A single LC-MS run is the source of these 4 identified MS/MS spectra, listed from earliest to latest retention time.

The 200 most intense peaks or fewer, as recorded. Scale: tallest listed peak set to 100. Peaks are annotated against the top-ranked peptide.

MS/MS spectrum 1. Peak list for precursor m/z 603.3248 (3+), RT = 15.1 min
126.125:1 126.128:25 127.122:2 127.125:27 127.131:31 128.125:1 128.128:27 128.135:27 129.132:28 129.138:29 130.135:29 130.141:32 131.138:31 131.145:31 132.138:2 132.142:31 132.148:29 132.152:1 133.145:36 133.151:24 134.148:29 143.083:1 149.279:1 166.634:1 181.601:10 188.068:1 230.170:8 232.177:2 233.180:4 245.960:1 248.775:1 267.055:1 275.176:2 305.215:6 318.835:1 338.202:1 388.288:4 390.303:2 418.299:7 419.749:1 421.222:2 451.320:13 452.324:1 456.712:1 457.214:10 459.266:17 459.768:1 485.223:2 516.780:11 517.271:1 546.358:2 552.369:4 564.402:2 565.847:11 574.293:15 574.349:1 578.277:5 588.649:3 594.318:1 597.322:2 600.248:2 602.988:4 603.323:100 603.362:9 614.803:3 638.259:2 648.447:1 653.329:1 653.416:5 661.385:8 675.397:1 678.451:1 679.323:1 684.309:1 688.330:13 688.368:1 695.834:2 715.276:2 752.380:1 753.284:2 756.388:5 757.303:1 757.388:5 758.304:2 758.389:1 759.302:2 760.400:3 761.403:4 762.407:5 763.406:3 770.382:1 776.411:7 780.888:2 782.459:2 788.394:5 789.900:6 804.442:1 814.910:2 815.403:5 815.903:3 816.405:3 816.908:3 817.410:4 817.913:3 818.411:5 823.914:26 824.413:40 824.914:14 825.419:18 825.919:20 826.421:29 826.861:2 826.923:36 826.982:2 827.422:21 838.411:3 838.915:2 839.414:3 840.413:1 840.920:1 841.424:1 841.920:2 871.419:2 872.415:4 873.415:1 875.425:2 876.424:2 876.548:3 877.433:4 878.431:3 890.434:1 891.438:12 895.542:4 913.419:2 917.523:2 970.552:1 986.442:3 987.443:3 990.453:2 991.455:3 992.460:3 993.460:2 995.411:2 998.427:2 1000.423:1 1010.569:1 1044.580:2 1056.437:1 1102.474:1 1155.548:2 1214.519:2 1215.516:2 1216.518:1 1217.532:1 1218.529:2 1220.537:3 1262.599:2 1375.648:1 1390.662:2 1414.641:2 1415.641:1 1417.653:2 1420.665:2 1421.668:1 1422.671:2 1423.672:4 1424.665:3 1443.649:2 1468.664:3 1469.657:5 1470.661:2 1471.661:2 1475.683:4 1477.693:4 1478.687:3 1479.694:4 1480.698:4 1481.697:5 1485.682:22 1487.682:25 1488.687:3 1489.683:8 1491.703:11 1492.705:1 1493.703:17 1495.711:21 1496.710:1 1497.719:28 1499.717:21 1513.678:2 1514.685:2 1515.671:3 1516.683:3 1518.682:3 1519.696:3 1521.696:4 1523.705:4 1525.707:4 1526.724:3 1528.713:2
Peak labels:
451.320 y1
552.369 y2
653.416 y3
804.442 y4
917.523 y5
459.266 y5++
516.780 y6++
574.293 y7++
1262.599 y8
1390.662 y9
695.834 y9++
418.299 b1
546.358 b2
661.385 b3
776.411 b4
891.438 b5
1155.548 b7
390.303 a1
597.322 precursor-H2O+++
603.323 precursor+++
305.215 whole tag
126.125 reporter ion
126.128 reporter ion
127.122 reporter ion
127.125 reporter ion
127.131 reporter ion
128.125 reporter ion
128.128 reporter ion
128.135 reporter ion
129.132 reporter ion
129.138 reporter ion
130.135 reporter ion
130.141 reporter ion
131.138 reporter ion
131.145 reporter ion
132.138 reporter ion
132.142 reporter ion
132.148 reporter ion
132.152 reporter ion
133.145 reporter ion
133.151 reporter ion
134.148 reporter ion
452.324 y1 isotope
459.768 y5++ isotope
Top hit: (tmtpro)-LQDDDIETTK(tmtpro) and a sodium ion in place of a proton (+21.982 Da), position not fixed by the fragments
ID confidence: highly likely

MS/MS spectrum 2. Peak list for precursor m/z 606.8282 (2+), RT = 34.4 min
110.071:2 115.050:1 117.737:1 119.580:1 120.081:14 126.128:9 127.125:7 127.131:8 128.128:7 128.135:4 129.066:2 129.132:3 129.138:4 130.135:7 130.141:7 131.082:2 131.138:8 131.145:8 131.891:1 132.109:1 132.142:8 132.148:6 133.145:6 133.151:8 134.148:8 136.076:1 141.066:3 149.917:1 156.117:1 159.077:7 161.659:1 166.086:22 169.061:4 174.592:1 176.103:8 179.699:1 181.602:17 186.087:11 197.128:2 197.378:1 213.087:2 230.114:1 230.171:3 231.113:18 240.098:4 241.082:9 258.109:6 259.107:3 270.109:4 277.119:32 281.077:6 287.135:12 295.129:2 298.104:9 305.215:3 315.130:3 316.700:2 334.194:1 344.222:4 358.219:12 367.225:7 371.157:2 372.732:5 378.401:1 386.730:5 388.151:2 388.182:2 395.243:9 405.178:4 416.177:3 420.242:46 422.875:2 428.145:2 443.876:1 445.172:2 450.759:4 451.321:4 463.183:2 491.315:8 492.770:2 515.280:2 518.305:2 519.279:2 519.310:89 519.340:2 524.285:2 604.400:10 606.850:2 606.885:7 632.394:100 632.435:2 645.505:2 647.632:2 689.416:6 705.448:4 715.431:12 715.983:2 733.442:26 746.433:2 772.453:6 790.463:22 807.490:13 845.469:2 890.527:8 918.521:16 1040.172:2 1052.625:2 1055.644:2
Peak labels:
166.086 y1
295.129 y2
420.242 b1
519.310 b2
632.394 b3
733.442 b4
790.463 b5
918.521 b6
277.119 y2-H2O
405.178 y3-H2O
463.183 y4-NH3
715.431 b4-H2O
772.453 b5-H2O
491.315 a2
604.400 a3
705.448 a4
890.527 a6
131.082 int. TG-CO
141.066 int. TG-H2O
159.077 int. TG
186.087 int. GQ
230.114 int. QE-CO
240.098 int. QE-H2O
258.109 int. QE
287.135 int. TGQ
315.130 int. GQE
416.177 int. TGQE
120.081 immonium F
305.215 whole tag
126.128 reporter ion
127.125 reporter ion
127.131 reporter ion
128.128 reporter ion
128.135 reporter ion
129.132 reporter ion
129.138 reporter ion
130.135 reporter ion
130.141 reporter ion
131.138 reporter ion
131.145 reporter ion
132.142 reporter ion
132.148 reporter ion
133.145 reporter ion
133.151 reporter ion
134.148 reporter ion
Top hit: (tmtpro)-DVLTGQEF
ID confidence: almost certain

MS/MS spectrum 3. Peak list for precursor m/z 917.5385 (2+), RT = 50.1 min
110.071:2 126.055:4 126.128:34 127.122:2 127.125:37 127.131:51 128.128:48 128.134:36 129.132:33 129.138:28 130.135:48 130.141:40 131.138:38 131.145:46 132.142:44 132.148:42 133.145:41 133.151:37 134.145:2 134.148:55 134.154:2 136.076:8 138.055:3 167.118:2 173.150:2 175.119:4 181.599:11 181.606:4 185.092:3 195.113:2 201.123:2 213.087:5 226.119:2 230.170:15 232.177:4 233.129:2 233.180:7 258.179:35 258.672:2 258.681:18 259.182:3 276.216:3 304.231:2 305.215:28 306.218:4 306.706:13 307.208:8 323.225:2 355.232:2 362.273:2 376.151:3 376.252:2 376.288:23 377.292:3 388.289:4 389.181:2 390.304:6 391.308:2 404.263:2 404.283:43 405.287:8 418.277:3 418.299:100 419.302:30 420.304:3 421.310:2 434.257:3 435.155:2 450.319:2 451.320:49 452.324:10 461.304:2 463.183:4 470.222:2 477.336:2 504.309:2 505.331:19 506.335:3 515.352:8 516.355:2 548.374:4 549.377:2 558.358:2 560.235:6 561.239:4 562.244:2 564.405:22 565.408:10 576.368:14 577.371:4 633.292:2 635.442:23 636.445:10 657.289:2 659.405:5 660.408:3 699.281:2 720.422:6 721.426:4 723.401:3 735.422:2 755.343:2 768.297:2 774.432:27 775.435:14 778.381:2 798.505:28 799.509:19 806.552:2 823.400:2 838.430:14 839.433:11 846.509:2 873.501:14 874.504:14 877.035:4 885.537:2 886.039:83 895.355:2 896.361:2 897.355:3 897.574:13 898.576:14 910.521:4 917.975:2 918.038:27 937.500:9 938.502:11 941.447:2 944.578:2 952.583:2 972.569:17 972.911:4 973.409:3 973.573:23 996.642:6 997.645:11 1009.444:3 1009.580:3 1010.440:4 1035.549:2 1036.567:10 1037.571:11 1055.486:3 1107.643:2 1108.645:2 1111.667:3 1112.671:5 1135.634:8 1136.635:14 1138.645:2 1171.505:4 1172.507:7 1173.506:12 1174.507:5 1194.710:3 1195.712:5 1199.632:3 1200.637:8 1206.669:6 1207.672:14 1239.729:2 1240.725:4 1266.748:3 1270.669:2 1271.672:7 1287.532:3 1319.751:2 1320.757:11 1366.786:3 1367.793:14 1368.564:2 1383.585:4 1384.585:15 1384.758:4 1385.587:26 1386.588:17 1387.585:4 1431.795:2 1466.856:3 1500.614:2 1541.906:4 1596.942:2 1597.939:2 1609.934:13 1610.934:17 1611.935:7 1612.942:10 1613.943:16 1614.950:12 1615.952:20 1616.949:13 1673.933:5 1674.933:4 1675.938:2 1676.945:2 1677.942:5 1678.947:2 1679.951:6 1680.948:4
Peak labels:
451.320 y1
564.405 y2
635.442 y3
798.505 y4
897.574 y5
996.642 y6
1111.667 y7
404.283 b1
505.331 b2
576.368 b3
723.401 b4
838.430 b5
937.500 b6
1036.567 b7
1199.632 b8
1270.669 b9
1194.710 y8-CH4SO
1366.786 y10-CH4SO
558.358 b3-H2O
659.405 b4-CH4SO
774.432 b5-CH4SO
873.501 b6-CH4SO
972.569 b7-CH4SO
1135.634 b8-CH4SO
1206.669 b9-CH4SO
1319.751 b10-CH4SO
376.288 a1
477.336 a2
548.374 a3
885.537 precursor-CH4SO++
435.155 int. TAM(ox)D
136.076 immonium Y
305.215 whole tag
126.128 reporter ion
127.122 reporter ion
127.125 reporter ion
127.131 reporter ion
128.128 reporter ion
128.134 reporter ion
129.132 reporter ion
129.138 reporter ion
130.135 reporter ion
130.141 reporter ion
131.138 reporter ion
131.145 reporter ion
132.142 reporter ion
132.148 reporter ion
133.145 reporter ion
133.151 reporter ion
134.145 reporter ion
134.148 reporter ion
134.154 reporter ion
306.218 whole tag isotope
377.292 a1 isotope
405.287 b1 isotope
452.324 y1 isotope
506.335 b2 isotope
549.377 a3 isotope
565.408 y2 isotope
577.371 b3 isotope
636.445 y3 isotope
660.408 b4-CH4SO isotope
775.435 b5-CH4SO isotope
799.509 y4 isotope
839.433 b5 isotope
874.504 b6-CH4SO isotope
898.576 y5 isotope
1037.571 b7 isotope
Top hit: (tmtpro)-VTAM(ox)DVVYALK(tmtpro)
ID confidence: almost certain

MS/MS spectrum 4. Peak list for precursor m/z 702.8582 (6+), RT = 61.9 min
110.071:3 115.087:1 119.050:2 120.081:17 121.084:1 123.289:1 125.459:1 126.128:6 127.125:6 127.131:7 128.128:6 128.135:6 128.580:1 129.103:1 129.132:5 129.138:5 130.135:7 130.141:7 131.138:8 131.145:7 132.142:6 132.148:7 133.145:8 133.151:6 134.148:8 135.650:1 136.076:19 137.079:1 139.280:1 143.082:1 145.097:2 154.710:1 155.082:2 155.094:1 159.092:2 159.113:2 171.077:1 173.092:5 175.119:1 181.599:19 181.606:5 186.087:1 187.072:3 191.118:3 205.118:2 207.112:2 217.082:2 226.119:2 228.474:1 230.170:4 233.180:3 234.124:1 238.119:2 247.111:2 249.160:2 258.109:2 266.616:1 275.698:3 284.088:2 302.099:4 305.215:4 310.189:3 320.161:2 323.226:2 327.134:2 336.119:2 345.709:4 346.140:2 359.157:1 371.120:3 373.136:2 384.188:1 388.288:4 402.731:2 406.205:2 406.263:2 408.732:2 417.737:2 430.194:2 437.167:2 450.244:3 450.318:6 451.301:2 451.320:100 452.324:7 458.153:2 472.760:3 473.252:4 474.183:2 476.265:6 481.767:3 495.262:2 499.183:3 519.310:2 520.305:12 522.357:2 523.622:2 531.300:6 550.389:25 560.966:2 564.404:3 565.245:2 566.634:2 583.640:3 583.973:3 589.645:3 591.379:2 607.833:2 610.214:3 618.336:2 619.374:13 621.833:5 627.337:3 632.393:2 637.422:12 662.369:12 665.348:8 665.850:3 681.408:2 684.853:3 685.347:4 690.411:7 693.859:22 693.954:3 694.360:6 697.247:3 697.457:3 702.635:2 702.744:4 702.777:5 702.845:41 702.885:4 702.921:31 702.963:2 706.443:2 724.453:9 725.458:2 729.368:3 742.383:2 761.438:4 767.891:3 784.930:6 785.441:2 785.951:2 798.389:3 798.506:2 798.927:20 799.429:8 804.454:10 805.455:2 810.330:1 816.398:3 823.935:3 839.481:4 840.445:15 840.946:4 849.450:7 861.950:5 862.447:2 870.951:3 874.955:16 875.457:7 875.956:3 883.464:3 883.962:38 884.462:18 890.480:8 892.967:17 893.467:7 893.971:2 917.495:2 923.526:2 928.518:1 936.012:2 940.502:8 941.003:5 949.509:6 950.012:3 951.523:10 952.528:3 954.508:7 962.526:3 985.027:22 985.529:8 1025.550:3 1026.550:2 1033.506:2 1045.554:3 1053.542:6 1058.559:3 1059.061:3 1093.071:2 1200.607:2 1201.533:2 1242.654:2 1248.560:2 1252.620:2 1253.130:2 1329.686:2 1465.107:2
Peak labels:
451.320 y1
550.389 y2
275.698 y2++
637.422 y3
724.453 y4
839.481 y5
954.508 y6
1025.550 y7
406.263 b1
520.305 b2
619.374 b3
690.411 b4
804.454 b5
951.523 b6
1242.654 b9
621.833 b9++
1329.686 b10
665.348 b10++
693.859 b11++
742.383 b12++
798.927 b13++
849.450 b14++
892.967 b15++
949.509 b16++
985.027 b17++
1058.559 b18++
1252.620 b22++
706.443 y4-H2O
684.853 b11-H2O++
685.347 b11-NH3++
840.445 b14-H2O++
883.962 b15-H2O++
940.502 b16-H2O++
1093.071 b19-H2O++
591.379 a3
923.526 a6
115.087 int. AA-CO
143.082 int. AA
145.097 int. AT-CO
155.082 int. PG
173.092 int. AT
186.087 int. AN
187.072 int. AD
217.082 int. SE
258.109 int. AAD
284.088 int. EN(deam)G-H2O
302.099 int. EN(deam)G
327.134 int. YY
336.119 int. N(deam)GY
359.157 int. TAAD
373.136 int. AADD
499.183 int. N(deam)GYY
110.071 immonium H
120.081 immonium F
136.076 immonium Y
305.215 whole tag
126.128 reporter ion
127.125 reporter ion
127.131 reporter ion
128.128 reporter ion
128.135 reporter ion
129.132 reporter ion
129.138 reporter ion
130.135 reporter ion
130.141 reporter ion
131.138 reporter ion
131.145 reporter ion
132.142 reporter ion
132.148 reporter ion
133.145 reporter ion
133.151 reporter ion
134.148 reporter ion
121.084 immonium F isotope
137.079 immonium Y isotope
452.324 y1 isotope
665.850 b10++ isotope
694.360 b11++ isotope
725.458 y4 isotope
799.429 b13++ isotope
805.455 b5 isotope
840.946 b14-H2O++ isotope
884.462 b15-H2O++ isotope
893.467 b15++ isotope
893.971 b15++ 2nd isotope
941.003 b16-H2O++ isotope
950.012 b16++ isotope
952.528 b6 isotope
985.529 b17++ isotope
1026.550 y7 isotope
1059.061 b18++ isotope
1253.130 b22++ isotope
Top hit: (tmtpro)-TNVANFPGHSGPITSIAFSEN(deam)GYYLATAADDSSVK(tmtpro) as its M+1 isotope
ID confidence: highly likely

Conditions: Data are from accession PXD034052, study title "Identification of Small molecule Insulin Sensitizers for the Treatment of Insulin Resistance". The sample was sourced from Mus musculus. Conditions of this sample: multiplex: pooled TMTpro-16plex channels of mixed experimental conditions. Protein digestion was performed with trypsin. Note that the data were acquired on Orbitrap Eclipse with HCD fragmentation.